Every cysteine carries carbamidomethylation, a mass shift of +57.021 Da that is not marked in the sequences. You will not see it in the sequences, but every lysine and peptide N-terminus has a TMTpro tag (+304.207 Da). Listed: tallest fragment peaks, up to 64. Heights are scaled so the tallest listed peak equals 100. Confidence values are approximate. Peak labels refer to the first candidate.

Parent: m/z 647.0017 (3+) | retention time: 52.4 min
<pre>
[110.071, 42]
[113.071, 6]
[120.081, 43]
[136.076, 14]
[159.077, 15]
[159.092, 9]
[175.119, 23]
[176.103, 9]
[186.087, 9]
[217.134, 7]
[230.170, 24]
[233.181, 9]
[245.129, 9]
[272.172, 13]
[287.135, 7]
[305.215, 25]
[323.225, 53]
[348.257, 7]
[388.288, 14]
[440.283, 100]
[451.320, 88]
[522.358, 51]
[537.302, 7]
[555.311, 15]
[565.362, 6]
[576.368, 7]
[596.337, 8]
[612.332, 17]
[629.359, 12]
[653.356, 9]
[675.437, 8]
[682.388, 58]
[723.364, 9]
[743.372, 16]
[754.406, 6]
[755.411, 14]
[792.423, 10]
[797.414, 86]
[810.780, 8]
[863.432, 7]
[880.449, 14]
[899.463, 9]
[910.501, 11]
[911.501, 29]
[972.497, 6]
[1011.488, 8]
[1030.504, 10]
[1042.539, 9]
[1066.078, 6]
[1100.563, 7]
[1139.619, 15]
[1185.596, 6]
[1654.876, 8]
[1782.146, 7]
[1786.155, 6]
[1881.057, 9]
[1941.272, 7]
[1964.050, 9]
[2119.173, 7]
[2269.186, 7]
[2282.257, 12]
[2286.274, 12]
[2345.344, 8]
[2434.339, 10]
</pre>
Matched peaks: 451.320 is y1, 522.358 is y2, 682.388 is y3, 797.414 is y4, 910.501 is y5, 1185.596 is y8, 754.406 is b4, 880.449 is b6-18, 1011.488 is b7-18, 136.076 is immonium Y, 305.215 is cleaved tag
Likeliest peptide: TGQYSGMLDCAK
Posterior probability: 99%
Modified residues: only the fixed ones | Chemical formula: C70[13C]14H137N17[15N]4O26S2 | Precursor error: -0.2 ppm | Matched intensity: 33% | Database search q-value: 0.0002 | Source protein: Mitochondrial adenyl nucleotide antiporter SLC25A25 (Slc25a25, Q8K3P6) | Location: 313-324

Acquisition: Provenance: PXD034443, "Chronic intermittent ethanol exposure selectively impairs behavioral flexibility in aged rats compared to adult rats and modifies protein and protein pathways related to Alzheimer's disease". The sample derives from Rattus norvegicus. The sample: material: hippocampus; time: young adult (8 weeks old at start); tmt mix: ethanol gavage and water gavage rats; fraction: 6. Proteolytic enzyme: trypsin. Instrument | Q Exactive HF.